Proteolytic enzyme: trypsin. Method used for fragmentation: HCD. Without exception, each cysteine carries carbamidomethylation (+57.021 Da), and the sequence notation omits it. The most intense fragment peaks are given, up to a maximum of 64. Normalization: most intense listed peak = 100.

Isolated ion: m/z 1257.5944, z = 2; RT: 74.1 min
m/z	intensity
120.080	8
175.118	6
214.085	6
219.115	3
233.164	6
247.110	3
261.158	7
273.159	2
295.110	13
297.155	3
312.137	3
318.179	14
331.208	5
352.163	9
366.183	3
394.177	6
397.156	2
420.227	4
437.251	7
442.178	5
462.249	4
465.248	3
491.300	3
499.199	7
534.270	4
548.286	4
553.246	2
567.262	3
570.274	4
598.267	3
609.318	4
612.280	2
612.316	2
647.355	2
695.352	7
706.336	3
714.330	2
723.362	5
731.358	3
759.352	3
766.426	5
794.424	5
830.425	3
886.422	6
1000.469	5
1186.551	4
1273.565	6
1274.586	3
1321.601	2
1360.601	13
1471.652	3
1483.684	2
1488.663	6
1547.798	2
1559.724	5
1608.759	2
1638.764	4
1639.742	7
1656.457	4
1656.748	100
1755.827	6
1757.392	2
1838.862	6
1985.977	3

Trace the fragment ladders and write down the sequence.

Precursor: m/z 1257.5944; charge: 2+; neutral mass: 2513.174 Da.

y series, reading in from the C-terminus, initial value water plus a proton (19.018):
y1 175.118: +156.100 = R
y(n) 331.208: +156.090 = a gap (could be R, or G + V, in either order)
y(n) 462.249: +131.041 = M
y(n) 609.318: +147.069 = F
y(n) 723.362: +114.044 = N
y(n) 886.422: +163.060 = Y
y(n) 1000.469: +114.047 = N
y(n) 1186.551: +186.082 = W
y(n) 1273.565: +87.014 = S
y(n) 1360.601: +87.036 = S
y(n) 1488.663: +128.062 = Q
y(n) 1656.748: +168.085 = a gap (could be A + P, in either order)
y(n) 1755.827: +99.079 = V
Between the last y ion and the whole peptide (MH+): 758.35 = an unread stretch

Beginning at a proton (1.007), read the b ions from the N-terminus:
b2 261.158: +260.151 = a gap (could be F + L/I, in either order)
b3 318.179: +57.021 = G
b4 465.248: +147.069 = F
b5 612.316: +147.068 = F
b6 759.352: +147.036 = M(+15.99)

These steps get as far as (260.151 Da)GFFM(+15.99)V(168.085 Da)QSSWNYNFM(156.090 Da)R, leaving the gaps open.

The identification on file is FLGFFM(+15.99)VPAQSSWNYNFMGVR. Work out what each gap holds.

FL accounts for the 260.151 gap (calc. 260.152).
PA accounts for the 168.085 gap (calc. 168.090).
GV accounts for the 156.090 gap (calc. 156.090).
Peptide mass: 2513.166 Da (calculated).

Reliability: 99%
Labelled peaks:
175.12	y1
331.21	y3
462.25	y4
609.32	y5
723.36	y6
886.42	y7
1000.47	y8
1186.55	y9
1273.57	y10
1360.60	y11
1488.66	y12
1559.72	y13
1656.75	y14
1755.83	y15
261.16	b2
318.18	b3
465.25	b4
612.32	b5
759.35	b6
706.34	y6-NH3
1471.65	y12-NH3
1638.76	y14-H2O
1639.74	y14-NH3
1838.86	y16-CH4SO
695.35	b6-CH4SO
794.42	b7-CH4SO
233.16	a2
437.25	a4
731.36	a6
219.12	internal M(+15.99)V-CO
247.11	internal M(+15.99)V
295.11	internal FM(+15.99)
297.16	internal PAQ
352.16	internal GFF
394.18	internal FM(+15.99)V
442.18	internal FFM(+15.99)
499.20	internal GFFM(+15.99)
120.08	imm F